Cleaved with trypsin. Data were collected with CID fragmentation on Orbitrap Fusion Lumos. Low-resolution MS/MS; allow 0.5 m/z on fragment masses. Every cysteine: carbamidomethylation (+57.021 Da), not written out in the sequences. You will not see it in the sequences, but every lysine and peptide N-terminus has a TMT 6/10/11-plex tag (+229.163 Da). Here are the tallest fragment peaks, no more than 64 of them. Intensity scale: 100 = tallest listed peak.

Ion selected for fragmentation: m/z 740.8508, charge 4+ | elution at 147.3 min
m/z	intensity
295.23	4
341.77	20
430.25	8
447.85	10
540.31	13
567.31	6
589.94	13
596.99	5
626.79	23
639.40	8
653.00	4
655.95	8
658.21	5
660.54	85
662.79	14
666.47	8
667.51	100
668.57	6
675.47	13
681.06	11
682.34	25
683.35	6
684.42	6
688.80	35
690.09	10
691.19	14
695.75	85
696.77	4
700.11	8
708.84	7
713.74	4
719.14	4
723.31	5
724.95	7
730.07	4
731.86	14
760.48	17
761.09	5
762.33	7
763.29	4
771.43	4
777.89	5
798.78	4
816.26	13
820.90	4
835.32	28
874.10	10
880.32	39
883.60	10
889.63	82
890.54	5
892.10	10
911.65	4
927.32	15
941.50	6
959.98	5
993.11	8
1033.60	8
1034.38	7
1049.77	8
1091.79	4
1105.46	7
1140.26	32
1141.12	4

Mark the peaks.
295.23 y_2 | 341.77 b_4^2+ | 430.25 b_2 | 447.85 b_6^2+ | 540.31 b_8^2+ | 567.31 b_3 | 589.94 b_9^2+ | 639.40 b_10^2+ | 682.34 b_4 | 683.35 b_4 isotope | 690.09 b_11^2+ or y_18^3+ | 760.48 y_20^3+ | 771.43 b_12^2+ | 816.26 b_20^3+ | 820.90 b_13^2+ | 835.32 b_21^3+ | 889.63 b_22^3+ | 892.10 y_15^2+ | 927.32 b_23^3+ | 941.50 y_16^2+ | 1091.79 y_19^2+ | 1140.26 y_20^2+

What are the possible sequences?
SLHDPDGQVVTYVSEAHEHDGYLY (99%)

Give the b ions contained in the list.
b2, b3, b4, b6, b8, b9, b10, b12, b13, b20, b21, b22 and b23.